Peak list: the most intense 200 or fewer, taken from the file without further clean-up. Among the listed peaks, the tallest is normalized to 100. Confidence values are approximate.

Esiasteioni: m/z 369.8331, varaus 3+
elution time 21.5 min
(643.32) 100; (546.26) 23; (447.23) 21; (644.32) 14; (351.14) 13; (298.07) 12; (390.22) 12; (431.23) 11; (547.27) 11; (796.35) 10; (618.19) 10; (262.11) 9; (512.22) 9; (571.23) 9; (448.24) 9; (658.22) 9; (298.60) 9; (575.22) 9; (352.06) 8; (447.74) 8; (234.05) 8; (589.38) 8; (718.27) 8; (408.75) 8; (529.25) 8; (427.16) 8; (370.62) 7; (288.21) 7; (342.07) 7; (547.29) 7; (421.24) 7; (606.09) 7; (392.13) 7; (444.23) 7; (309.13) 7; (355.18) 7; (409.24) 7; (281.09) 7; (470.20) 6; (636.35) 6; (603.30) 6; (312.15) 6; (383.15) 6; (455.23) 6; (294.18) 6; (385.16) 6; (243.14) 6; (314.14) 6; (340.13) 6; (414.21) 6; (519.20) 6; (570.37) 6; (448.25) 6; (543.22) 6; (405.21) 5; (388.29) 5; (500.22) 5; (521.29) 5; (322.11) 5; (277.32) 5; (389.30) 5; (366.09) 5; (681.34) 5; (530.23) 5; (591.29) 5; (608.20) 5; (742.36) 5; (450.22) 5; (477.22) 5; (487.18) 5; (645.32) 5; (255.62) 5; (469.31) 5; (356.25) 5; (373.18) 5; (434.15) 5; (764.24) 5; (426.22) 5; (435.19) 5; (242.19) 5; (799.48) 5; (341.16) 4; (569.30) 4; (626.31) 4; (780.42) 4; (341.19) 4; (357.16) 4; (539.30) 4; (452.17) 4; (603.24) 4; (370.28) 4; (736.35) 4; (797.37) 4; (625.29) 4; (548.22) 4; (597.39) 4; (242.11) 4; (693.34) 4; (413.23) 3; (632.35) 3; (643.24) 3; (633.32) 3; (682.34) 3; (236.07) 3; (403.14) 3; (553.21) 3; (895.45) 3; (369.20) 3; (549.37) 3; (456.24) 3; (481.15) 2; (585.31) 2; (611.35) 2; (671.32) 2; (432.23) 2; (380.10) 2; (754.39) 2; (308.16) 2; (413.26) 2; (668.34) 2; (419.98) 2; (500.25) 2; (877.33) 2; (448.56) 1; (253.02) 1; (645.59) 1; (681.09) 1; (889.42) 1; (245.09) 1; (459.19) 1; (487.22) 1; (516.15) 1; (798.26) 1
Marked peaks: nothing assigned
Candidate: none found
Observed mass: 1106.477 Da

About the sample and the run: The sample comes from Homo sapiens. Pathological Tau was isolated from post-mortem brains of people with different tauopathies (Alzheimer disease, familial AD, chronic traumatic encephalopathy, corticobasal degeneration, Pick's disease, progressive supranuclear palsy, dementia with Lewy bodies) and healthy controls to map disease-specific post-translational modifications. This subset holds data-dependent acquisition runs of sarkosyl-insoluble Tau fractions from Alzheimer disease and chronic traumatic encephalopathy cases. Recorded for this sample: material: cerebral cortex; clinical group: chronic traumatic encephalopathy; extract: sarkosyl-insoluble fraction. The proteins were cleaved with trypsin. Instrument | timsTOF Pro.